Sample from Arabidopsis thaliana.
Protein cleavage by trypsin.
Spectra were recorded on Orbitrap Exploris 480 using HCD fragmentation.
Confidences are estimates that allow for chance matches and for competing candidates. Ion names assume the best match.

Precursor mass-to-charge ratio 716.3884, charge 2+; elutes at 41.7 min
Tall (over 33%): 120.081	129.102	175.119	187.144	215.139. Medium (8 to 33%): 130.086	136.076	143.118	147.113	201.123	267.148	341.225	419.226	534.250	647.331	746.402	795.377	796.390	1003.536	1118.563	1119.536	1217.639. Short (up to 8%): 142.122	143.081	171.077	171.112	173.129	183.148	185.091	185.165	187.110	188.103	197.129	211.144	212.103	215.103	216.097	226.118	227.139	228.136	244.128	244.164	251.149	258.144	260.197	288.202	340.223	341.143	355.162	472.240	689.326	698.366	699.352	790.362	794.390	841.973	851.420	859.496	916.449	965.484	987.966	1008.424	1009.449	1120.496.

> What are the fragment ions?
147.113 y1 +K
419.226 y4 +SAN
534.250 y5 +D
647.331 y6 +I
746.402 y7 +V
859.496 y8 +L
1003.536 y10 +GS
1118.563 y11 +D
1217.639 y12 +V
215.139 b2 +TI
129.102 y1-H2O
130.086 y1-NH3
244.128 y2-NH3
197.129 b2-H2O
187.144 a2
258.144 int(GSL)

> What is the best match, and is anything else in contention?
- TIVDGSLVIDSANK 99%

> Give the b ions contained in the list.
b2.